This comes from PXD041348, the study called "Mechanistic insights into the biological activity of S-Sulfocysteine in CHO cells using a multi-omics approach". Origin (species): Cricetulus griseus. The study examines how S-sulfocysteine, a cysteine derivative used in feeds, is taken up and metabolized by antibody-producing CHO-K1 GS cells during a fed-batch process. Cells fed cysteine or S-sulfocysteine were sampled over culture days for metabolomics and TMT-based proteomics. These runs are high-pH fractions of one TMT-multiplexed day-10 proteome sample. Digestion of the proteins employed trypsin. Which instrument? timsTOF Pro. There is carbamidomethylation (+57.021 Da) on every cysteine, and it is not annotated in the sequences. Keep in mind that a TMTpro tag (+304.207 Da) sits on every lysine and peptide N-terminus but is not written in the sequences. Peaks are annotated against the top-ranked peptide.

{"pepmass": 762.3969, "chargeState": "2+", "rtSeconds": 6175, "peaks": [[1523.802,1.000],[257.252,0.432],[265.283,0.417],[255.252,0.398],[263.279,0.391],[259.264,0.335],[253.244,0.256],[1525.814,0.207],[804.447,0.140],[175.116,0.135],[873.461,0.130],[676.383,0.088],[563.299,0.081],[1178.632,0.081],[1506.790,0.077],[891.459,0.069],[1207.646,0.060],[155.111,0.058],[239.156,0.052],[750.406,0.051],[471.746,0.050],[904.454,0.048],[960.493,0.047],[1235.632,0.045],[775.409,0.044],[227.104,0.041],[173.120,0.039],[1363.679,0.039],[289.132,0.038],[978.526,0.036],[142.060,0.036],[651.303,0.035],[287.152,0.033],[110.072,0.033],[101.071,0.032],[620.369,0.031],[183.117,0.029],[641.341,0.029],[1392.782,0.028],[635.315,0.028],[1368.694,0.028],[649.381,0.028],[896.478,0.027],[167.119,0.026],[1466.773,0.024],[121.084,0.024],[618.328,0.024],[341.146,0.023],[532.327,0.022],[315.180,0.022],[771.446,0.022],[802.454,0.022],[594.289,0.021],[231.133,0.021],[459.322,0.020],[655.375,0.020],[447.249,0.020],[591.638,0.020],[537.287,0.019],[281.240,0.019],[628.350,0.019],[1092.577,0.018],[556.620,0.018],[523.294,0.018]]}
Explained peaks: precursor = 1523.802 | y1 = 175.116 | y7 = 904.454 | b8 = 1235.632 | y6 = 775.409 | b3 = 620.369 | b5 = 896.478 | y5 = 628.350
Top hit: SIDEFPEINR, probability 0.90
PTMs: only the fixed ones
Elemental formula: C61[13C]7H107N15[15N]2O22
Calculated monoisotopic mass: 1522.7952 Da
Matched intensity: 24%
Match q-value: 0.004
Source protein: GATOR1 complex protein DEPDC5 (Depdc5, A0A9J7EU59)
Order taken from the database: S1-D3, P6-I8